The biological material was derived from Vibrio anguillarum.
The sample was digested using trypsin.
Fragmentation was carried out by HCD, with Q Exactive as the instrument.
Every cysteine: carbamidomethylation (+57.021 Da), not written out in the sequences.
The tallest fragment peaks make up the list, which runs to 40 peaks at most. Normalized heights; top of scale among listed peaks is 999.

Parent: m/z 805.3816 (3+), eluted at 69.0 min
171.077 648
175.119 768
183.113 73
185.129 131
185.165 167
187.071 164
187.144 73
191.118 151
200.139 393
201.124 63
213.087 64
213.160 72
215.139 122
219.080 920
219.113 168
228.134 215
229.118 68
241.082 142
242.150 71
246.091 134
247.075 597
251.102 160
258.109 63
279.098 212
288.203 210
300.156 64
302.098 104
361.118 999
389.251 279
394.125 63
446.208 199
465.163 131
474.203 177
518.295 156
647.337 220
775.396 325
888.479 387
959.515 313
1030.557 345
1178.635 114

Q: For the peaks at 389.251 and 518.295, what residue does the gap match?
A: A gap of 129.044 fits glutamate (E), residue mass 129.043.

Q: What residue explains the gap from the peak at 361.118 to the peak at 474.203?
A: The separation is 113.085, consistent with leucine or isoleucine (L/I) at residue mass 113.084.

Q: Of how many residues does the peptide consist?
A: 21 amino acid residues.

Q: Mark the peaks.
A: 175.119 = y1+ | 288.203 = y2+ | 389.251 = y3+ | 518.295 = y4+ | 647.337 = y5+ | 775.396 = y6+ | 888.479 = y7+ | 959.515 = y8+ | 1030.557 = y9+ | 247.075 = b2+ | 361.118 = b3+ | 474.203 = b4+ | 219.080 = a2+ | 446.208 = a4+ | 185.129 = internal IA | 187.071 = internal AD | 187.144 = internal TL-CO | 191.118 = internal FA-CO | 200.139 = internal NI-CO | 201.124 = internal DL-CO | 215.139 = internal TL | 219.113 = internal FA | 228.134 = internal NI | 229.118 = internal DL | 242.150 = internal IQ | 246.091 = internal MN | 251.102 = internal DY-CO | 258.109 = internal QE | 279.098 = internal DY | 300.156 = internal IAD | 302.098 = internal DAD | 394.125 = internal DYD | 465.163 = internal ADYD

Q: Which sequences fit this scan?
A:
1) DMNIADYDADLFAAIQEETLR: near certain, 99%

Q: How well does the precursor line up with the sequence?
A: Since the calculated m/z is 805.3775, the error works out to +5.1 ppm.

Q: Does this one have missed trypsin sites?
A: No.

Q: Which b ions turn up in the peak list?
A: b2, b3 and b4.

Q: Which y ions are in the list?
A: y1, y2, y3, y4, y5, y6, y7, y8 and y9.